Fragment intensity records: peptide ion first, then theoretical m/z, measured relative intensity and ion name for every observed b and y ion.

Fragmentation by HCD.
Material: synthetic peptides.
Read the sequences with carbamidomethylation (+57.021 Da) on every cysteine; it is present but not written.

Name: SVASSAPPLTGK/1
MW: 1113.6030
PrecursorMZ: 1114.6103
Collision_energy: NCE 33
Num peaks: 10
258.145 2 b3
305.182 2 y3
515.319 7 y5
612.372 100 y6
683.409 7 y7
770.441 2 y8
810.436 1 b9
857.473 2 y9
911.483 1 b10
928.510 2 y10

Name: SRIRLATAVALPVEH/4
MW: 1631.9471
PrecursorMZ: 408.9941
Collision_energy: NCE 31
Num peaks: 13
156.077 27 y1
241.124 23 y4 2+
285.119 15 y2
384.188 9 y3
399.751 3 b7 2+
435.269 27 b8 2+
481.241 37 y4
484.804 64 b9 2+
520.322 100 b10 2+
576.864 7 b11 2+
594.325 3 y5
869.532 1 b8
968.600 1 b9

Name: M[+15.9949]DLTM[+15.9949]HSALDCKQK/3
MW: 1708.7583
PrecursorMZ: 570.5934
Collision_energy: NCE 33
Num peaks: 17
147.113 90 y1
263.070 92 b2
275.171 45 y2
282.152 38 y4 2+
376.154 41 b3
431.726 9 y7 2+
543.772 77 y9 2+
563.297 100 y4
617.289 56 y10 2+
667.813 91 y11 2+
678.324 77 y5
724.355 71 y12 2+
781.869 44 y13 2+
791.408 73 y6
862.445 75 y7
949.477 74 y8
1086.536 17 y9

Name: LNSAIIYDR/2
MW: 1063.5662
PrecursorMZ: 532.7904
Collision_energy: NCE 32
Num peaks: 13
175.119 30 y1
228.134 44 b2
290.146 6 y2
315.166 14 b3
340.192 5 y5 2+
386.203 9 b4
453.209 36 y3
499.287 2 b5
566.293 90 y4
679.377 75 y5
750.414 37 y6
837.446 100 y7
951.489 27 y8

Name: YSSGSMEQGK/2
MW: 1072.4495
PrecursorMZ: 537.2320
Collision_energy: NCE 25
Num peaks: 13
147.113 1 y1
204.134 6 y2
251.103 45 b2
332.193 6 y3
338.135 1 b3
412.184 7 y8 2+
455.700 3 y9 2+
461.235 6 y4
592.276 8 y5
679.308 10 y6
736.329 24 y7
823.361 100 y8
910.393 43 y9